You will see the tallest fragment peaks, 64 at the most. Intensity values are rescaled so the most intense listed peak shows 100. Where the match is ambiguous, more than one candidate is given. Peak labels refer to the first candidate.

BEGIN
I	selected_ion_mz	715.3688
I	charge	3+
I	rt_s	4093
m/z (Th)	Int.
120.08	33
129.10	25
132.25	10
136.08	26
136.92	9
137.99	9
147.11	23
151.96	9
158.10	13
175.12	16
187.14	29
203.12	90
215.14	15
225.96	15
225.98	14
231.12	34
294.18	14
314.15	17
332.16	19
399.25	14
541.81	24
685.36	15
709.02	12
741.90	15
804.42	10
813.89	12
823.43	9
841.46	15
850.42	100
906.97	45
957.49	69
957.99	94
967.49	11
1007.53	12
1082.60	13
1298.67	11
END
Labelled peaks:
y1 +K: 147.11
y2 +F: 294.18
y9: 1082.60
y9(2+): 541.81
y11 +TD: 1298.67
y12(2+) +A: 685.36
y13(2+) +L: 741.90
y15(2+) +GC(cam): 850.42
y16(2+) +L: 906.97
y17(2+) +T: 957.49
b2 +MV: 231.12
b3 +T: 332.16
y1-H2O: 129.10
b3-H2O: 314.15
a2: 203.12
internal TL-CO: 187.14
internal TL: 215.14
imm(F): 120.08
y17(2+) 13C: 957.99
Peptide: MVTLGC(cam)LATDFRPSSLTFK - 99%
Modifications: carbamidomethylation on C6; Formula: C95H154N24O28S2; Precursor mass error: +1.9 ppm; Matched intensity: 76%; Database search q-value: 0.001; Residues the ladder does not order: M1-V2, G5-C6, T9-D10, F11-T17

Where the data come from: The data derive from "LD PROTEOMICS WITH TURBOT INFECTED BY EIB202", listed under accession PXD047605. The sample is from Scophthalmus maximus. For digestion, trypsin was used. The measurements used Q Exactive HF as the mass spectrometer and HCD for fragmentation.